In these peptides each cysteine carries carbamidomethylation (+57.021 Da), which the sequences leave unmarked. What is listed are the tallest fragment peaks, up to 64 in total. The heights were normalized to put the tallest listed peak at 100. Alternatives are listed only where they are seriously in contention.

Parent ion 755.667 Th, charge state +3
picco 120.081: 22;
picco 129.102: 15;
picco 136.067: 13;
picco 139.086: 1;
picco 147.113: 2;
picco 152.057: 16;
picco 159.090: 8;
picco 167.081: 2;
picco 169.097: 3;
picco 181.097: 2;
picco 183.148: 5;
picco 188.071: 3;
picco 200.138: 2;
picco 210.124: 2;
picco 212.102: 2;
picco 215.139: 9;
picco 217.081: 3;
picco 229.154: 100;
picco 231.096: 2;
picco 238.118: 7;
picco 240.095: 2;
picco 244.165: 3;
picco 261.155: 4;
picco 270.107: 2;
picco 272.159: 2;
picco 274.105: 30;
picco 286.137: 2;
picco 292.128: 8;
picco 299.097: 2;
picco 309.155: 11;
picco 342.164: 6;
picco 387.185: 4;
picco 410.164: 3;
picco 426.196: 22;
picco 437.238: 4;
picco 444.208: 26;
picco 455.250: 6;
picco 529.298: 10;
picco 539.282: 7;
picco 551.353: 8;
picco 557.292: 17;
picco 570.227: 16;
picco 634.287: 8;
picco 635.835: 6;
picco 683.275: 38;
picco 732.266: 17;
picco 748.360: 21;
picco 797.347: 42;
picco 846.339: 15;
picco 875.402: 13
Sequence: unidentified
Measured neutral mass: 2263.979 Da

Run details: Source organism: Homo sapiens. Sample conditions: material: cancer cell line. Cleavage enzyme: trypsin. Run on Q Exactive Plus.